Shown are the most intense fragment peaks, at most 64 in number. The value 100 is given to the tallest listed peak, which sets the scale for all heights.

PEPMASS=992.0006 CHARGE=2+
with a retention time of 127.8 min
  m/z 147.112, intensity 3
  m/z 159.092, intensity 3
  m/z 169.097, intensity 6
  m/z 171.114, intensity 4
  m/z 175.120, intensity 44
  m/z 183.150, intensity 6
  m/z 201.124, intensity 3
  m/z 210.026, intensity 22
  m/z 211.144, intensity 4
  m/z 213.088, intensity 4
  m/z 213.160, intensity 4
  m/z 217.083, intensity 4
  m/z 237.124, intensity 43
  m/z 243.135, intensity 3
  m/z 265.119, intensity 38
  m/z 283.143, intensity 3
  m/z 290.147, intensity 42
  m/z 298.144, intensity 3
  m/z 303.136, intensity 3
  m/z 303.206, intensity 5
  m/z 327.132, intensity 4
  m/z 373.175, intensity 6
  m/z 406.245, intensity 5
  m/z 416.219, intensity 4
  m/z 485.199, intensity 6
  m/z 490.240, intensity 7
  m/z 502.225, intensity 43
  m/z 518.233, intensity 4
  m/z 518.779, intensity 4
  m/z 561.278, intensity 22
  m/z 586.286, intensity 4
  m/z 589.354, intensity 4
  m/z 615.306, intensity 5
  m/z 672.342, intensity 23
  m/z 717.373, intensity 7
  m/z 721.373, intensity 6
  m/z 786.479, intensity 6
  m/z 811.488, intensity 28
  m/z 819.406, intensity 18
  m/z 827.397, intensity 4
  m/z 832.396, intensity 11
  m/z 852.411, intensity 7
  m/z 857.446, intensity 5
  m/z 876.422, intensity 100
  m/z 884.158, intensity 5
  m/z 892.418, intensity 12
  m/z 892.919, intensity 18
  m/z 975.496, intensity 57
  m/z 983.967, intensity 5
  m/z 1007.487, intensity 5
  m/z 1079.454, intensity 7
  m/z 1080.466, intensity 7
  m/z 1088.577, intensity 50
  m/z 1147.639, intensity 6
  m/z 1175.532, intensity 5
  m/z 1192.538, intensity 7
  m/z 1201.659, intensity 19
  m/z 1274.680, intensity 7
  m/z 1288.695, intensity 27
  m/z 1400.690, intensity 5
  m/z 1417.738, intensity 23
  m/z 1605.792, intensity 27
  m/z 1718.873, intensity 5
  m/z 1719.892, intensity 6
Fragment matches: 171.114 = LG internal | 175.120 = y1+ | 183.150 = LP-CO internal | 201.124 = SL internal | 211.144 = LP internal | 213.088 = PD internal | 213.160 = LV internal | 217.083 = ES internal | 237.124 = a2+ | 265.119 = b2+ | 290.147 = y2+ | 485.199 = y4-NH3+ | 502.225 = y4+ | 615.306 = y5+ | 672.342 = y6+ | 819.406 = y7+ | 876.422 = y8+ | 975.496 = y9+ | 1088.577 = y10+ | 1201.659 = y11+ | 1288.695 = y12+ | 1417.738 = y13+ | 1605.792 = y15+ | 1718.873 = y16+
Possible sequences:
* TYLGMESLLVGFGLPDDR: firm, 99%
Precursor mass error: +2.4 ppm
Explained intensity: 68%
Bonds covered: 14 of 17
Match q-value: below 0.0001
Observed mass: 1981.987 Da

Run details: Digestion was done with trypsin. Instrument for these spectra: Q Exactive.